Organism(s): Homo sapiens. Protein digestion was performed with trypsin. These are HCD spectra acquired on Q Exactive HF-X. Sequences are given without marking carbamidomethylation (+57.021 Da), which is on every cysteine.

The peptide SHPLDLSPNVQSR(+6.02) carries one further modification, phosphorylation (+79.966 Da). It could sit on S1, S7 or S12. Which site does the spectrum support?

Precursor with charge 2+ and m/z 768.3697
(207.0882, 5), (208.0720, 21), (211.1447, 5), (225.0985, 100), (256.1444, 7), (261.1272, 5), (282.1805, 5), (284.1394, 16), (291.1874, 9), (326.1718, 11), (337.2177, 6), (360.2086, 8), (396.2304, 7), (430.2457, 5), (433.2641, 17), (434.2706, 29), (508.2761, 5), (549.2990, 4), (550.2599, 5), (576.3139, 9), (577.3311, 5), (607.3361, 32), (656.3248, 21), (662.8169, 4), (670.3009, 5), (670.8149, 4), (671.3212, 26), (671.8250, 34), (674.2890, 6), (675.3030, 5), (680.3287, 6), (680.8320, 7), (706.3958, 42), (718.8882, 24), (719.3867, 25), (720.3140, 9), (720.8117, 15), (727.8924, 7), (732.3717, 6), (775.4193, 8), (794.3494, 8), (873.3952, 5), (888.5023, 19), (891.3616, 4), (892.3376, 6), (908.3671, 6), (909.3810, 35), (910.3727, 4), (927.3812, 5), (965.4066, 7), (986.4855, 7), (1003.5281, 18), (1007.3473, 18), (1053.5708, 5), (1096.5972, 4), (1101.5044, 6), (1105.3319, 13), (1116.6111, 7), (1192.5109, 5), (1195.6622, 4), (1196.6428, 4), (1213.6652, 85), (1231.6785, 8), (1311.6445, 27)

y(3) at 396.2304 and y(6) at 706.3958: consistent with S7, not with S12. Putting the modification on S7 matches b(2) at 225.0985, y(11)(2+) at 656.3248 and y(11) at 1311.6445; putting it on S1 does not. The modification is assigned to S7: SHPLDLS(+79.97)PNVQSR(+6.02).

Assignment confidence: 0.99
Matched peaks:
  396.2304 y(3)
  706.3958 y(6)
  873.3952 y(7)
  986.4855 y(8)
  1101.5044 y(9)
  1311.6445 y(11)
  656.3248 y(11)(2+)
  225.0985 b(2)
  550.2599 b(5)
  775.4193 y(7)-H3PO4
  888.5023 y(8)-H3PO4
  1003.5281 y(9)-H3PO4
  1116.6111 y(10)-H3PO4
  1213.6652 y(11)-H3PO4
  607.3361 y(11)-H3PO4(2+)
  207.0882 b(2)-H2O
  732.3717 b(7)-H3PO4
  909.3810 b(8)-H2O
  719.3867 prec-H3PO4(2+)
  211.1447 PL internal
  326.1718 PLD internal